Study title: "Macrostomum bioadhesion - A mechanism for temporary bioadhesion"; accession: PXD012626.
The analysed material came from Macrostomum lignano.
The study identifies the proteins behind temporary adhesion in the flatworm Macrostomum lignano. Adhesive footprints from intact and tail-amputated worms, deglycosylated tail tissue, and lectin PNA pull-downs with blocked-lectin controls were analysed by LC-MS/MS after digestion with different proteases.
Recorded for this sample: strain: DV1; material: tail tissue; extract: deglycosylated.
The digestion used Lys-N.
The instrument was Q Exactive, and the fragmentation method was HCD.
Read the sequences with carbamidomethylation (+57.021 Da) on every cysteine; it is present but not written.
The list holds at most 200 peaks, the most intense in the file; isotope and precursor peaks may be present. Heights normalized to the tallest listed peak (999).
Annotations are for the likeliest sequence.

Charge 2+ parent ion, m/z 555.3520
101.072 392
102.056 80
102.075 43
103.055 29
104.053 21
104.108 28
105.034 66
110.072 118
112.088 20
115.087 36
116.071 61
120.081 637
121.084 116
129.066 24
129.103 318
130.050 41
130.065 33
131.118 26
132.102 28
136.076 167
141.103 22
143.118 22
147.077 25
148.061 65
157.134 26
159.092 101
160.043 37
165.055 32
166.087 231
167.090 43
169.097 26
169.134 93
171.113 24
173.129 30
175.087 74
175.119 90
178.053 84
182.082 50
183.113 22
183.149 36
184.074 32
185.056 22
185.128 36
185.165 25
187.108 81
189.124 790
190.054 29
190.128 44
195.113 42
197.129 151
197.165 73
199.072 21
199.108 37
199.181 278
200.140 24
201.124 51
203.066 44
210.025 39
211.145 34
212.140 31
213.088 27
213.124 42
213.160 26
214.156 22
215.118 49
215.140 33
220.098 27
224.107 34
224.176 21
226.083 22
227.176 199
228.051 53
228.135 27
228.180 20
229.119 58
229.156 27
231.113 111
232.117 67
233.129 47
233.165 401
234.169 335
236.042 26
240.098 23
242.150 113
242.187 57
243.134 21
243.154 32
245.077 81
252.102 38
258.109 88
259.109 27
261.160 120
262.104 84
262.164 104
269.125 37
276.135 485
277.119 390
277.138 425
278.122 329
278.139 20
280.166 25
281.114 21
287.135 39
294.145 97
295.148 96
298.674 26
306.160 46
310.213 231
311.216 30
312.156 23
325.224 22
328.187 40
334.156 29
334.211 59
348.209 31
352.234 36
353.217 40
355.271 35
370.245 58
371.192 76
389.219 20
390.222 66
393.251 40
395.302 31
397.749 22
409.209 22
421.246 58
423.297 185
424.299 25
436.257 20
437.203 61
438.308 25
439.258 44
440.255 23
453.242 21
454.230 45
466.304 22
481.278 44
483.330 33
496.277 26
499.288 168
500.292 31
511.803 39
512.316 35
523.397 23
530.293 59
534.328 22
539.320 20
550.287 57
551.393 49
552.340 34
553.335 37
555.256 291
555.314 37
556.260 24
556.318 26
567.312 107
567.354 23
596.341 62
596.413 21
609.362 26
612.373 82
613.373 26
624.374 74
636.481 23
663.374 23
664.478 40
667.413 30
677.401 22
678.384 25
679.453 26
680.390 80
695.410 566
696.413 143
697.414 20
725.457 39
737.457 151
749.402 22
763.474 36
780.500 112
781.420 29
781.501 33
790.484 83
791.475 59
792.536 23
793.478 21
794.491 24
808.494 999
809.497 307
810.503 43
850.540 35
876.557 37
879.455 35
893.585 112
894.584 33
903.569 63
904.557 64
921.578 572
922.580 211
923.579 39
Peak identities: 189.124: y2 +LG | 242.187: b2 +KL | 370.245: b3 +Q | 499.288: b4 +E | 596.341: b5 +P | 298.674: b5 2+ | 695.410: b6 +V | 348.209: b6 2+ | 808.494: b7 +L | 921.578: b8 +L | 171.113: y2-H2O | 224.176: b2-H2O | 352.234: b3-H2O | 353.217: b3-NH3 | 481.278: b4-H2O | 677.401: b6-H2O | 678.384: b6-NH3 | 790.484: b7-H2O | 791.475: b7-NH3 | 903.569: b8-H2O | 904.557: b8-NH3 | 667.413: a6 | 780.500: a7 | 893.585: a8 | 310.213: internal PVL | 371.192: internal LQE | 423.297: internal PVLL | 439.258: internal EPVL | 454.230: internal QEPV | 101.072: imm Q | 102.056: imm E | 102.075: imm Q M+1 | 190.128: y2 M+1 | 311.216: internal PVL M+1 | 424.299: internal PVLL M+1 | 500.292: b4 M+1 | 696.413: b6 M+1 | 697.414: b6 M+2 | 781.501: a7 M+1 | 809.497: b7 M+1 | 810.503: b7 M+2 | 894.584: a8 M+1 | 922.580: b8 M+1 | 923.579: b8 M+2
Best candidate: KLQEPVLLLG [confident]
Mods: none; Chemical formula: C52H92N12O14; Error: +3.5 ppm; Share of listed intensity explained: 36%; Precursor neutral mass: 1108.689 Da; Residues the ladder does not order: K1-L2, L9-G10